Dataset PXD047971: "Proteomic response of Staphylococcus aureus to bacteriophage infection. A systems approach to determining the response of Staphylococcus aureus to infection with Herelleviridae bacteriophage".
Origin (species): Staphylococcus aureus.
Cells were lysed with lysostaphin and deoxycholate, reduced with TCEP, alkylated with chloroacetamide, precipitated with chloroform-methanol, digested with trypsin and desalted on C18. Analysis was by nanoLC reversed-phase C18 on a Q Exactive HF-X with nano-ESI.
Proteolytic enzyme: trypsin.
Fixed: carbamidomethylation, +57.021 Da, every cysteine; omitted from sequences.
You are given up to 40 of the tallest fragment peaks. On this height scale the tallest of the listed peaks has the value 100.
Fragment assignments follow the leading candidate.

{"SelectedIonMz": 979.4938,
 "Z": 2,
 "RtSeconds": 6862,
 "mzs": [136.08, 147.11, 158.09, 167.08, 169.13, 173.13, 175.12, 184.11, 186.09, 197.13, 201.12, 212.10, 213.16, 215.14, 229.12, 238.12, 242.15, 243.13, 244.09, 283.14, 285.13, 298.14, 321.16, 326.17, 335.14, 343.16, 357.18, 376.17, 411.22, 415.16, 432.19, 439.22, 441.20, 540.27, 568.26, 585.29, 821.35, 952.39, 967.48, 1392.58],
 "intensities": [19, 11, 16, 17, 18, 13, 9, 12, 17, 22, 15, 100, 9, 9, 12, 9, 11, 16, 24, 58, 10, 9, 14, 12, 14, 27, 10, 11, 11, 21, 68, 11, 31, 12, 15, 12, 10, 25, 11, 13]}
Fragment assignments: y_4 432.19 | int(PNA) 283.14 | b_3 343.16 | b_2 244.09 | y_4-NH3 415.16 | b_5-NH3 568.26 | y_3 335.14 | b_5 585.29 | b_9-H2O 967.48 | b_4-NH3 439.22
Possible peptides:
  QDVIELEGTVLDTLPNAM, 0.90
PTMs: none
Calculated mass: 1956.9714 Da
Error: +0.8 ppm
Cleavages seen: 5 of 17
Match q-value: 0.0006
Source protein: Translation initiation factor IF-1 (infA, P65118)
Position in protein: 4-21
Specificity: one end was not made by the enzyme
Residues the ladder does not order: Q1-D2, I4-E5, L6-L14, N16-M18